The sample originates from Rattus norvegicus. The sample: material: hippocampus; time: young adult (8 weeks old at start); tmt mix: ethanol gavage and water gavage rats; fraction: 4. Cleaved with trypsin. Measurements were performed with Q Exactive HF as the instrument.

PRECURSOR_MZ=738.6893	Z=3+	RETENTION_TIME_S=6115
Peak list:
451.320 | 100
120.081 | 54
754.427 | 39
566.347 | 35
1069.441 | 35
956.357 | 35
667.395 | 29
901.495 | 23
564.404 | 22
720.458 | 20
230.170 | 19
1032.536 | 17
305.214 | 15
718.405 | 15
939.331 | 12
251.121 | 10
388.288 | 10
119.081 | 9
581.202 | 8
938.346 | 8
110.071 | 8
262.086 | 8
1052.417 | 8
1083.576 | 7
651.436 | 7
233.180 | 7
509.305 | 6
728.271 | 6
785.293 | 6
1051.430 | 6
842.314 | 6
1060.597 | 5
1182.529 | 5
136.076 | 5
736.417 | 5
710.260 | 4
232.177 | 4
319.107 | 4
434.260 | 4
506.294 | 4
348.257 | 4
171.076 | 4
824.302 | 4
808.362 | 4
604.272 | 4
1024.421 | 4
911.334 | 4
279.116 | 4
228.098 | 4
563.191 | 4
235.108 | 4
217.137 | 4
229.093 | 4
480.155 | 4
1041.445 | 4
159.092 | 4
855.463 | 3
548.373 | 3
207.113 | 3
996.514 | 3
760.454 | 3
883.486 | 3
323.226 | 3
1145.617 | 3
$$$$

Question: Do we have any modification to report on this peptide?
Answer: Modified: yes (carbamidomethylation on C2 and a TMTpro tag on K17).

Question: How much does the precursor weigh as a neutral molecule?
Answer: 2213.046 Da, calculated as (m/z − 1.00728) × 3.

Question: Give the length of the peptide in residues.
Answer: A total of 17 residues.

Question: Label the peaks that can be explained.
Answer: 120.081 immonium F, 207.113 int(FS-CO), 229.093 int(GGN), 235.108 int(FS), 251.121 int(MF-CO), 262.086 b2, 279.116 int(MF), 305.214 whole tag, 319.107 b3, 451.320 y1, 480.155 int(C[+57.0215]GFD), 563.191 b5-H2O, 566.347 y2, 581.202 b5, 667.395 y3, 710.260 b6-H2O, 728.271 b6, 736.417 y4-H2O, 754.427 y4, 785.293 b7, 824.302 b8-H2O, 842.314 b8, 883.486 y5-H2O, 901.495 y5, 938.346 b9-H2O, 939.331 b9-NH3, 956.357 b9, 1032.536 y6, 1041.445 a10, 1051.430 b10-H2O, 1052.417 b10-NH3, 1069.441 b10, 1145.617 y7, 1182.529 b11

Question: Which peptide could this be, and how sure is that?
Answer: TC[+57.0215]GFDFGGNIIMFSTDK[+304.2071], probability 0.99

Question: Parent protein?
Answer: Eukaryotic translation initiation factor 3 subunit I (Eif3i, B0BNA7), residues 98 to 114.

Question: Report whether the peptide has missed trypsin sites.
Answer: The peptide contains none.